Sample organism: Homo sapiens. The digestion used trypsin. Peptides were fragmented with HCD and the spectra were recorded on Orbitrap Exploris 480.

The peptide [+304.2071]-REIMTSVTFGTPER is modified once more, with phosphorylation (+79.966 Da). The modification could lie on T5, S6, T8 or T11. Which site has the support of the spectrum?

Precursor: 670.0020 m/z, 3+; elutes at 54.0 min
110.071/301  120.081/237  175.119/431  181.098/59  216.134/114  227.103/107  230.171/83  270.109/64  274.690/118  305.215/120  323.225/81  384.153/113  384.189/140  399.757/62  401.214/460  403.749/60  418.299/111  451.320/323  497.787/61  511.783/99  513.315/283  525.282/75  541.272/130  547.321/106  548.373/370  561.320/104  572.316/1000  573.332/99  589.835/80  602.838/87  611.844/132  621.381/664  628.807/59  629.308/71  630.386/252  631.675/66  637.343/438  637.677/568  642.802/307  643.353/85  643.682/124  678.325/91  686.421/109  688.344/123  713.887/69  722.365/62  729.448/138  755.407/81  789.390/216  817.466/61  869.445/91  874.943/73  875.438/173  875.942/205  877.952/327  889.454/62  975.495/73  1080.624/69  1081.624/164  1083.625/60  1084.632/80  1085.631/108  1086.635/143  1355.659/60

With the modification on T11 there is a fit to b8²⁺ at 611.844 and b10²⁺ at 713.887; with it on T8 there is not. The observation of b6²⁺ at 511.783, b7²⁺ at 561.320 and b8²⁺ at 611.844 is consistent with T11 and inconsistent with S6. Agreement with b6²⁺ at 511.783, b7²⁺ at 561.320 and b8²⁺ at 611.844 is found for T11 but not for T5. The residue carrying it is T11: [+304.2071]-REIMTSVTFGT[+79.9663]PER.

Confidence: 0.99
Marked peaks: {"imm F": 120.081, "y1": 175.119, "tag ion": 305.215, "y3-NH3": 384.189, "y3": 401.214, "b6²⁺": 511.783, "y5-H3PO4": 541.272, "b7²⁺": 561.320, "b2-NH3": 573.332, "b8-H2O²⁺": 602.838, "b8²⁺": 611.844, "precursor-H3PO4³⁺": 637.343, "precursor-H3PO4³⁺ 13C": 637.677, "b3-NH3": 686.421, "y6-H3PO4": 688.344, "b10²⁺": 713.887, "b11-H3PO4²⁺": 755.407, "y7-H3PO4": 789.390, "y9-H3PO4": 975.495}